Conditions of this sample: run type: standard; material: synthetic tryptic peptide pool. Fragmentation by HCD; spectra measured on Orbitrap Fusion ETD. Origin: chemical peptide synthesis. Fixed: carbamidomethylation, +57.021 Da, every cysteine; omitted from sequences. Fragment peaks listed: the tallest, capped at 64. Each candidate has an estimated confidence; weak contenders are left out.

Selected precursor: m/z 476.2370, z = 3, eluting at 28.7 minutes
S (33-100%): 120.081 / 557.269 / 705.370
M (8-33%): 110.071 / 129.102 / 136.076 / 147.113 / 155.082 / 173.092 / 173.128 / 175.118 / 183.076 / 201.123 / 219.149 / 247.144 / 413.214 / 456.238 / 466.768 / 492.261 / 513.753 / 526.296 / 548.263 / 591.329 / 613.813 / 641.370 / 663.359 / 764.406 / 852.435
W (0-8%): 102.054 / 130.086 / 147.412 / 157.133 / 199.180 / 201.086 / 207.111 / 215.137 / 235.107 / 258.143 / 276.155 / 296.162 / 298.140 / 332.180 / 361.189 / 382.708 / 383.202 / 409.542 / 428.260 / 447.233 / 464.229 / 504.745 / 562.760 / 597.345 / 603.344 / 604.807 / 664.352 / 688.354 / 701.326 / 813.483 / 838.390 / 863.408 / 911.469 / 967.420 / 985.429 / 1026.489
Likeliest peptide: EALSDFTHLHEK
Confidence in the match: high
Formula: C63H95N17O21
Monoisotopic mass: 1425.6888 Da
Precursor mass error: +0.2 ppm
Intensity explained: 64%
Backbone bonds with an ion: 10 of 11
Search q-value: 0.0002
Observed mass: 1425.689 Da
Termini: one end was not made by the enzyme
Fragment assignments: {"147.113": "y1", "276.155": "y2", "413.214": "y3", "207.111": "y3 2+", "526.296": "y4", "663.359": "y5", "332.180": "y5 2+", "764.406": "y6", "382.708": "y6 2+", "911.469": "y7", "456.238": "y7 2+", "1026.489": "y8", "513.753": "y8 2+", "557.269": "y9 2+", "613.813": "y10 2+", "409.542": "y10 3+", "201.086": "b2", "129.102": "y1-H2O", "130.086": "y1-NH3", "258.143": "y2-H2O", "447.233": "y7-H2O 2+", "504.745": "y8-H2O 2+", "548.263": "y9-H2O 2+", "604.807": "y10-H2O 2+", "183.076": "b2-H2O", "296.162": "b3-H2O", "102.054": "a1", "173.092": "a2", "173.128": "int(LS-CO)", "201.123": "int(LS)", "110.071": "imm(H)", "120.081": "imm(F)", "664.352": "y5 iso1"}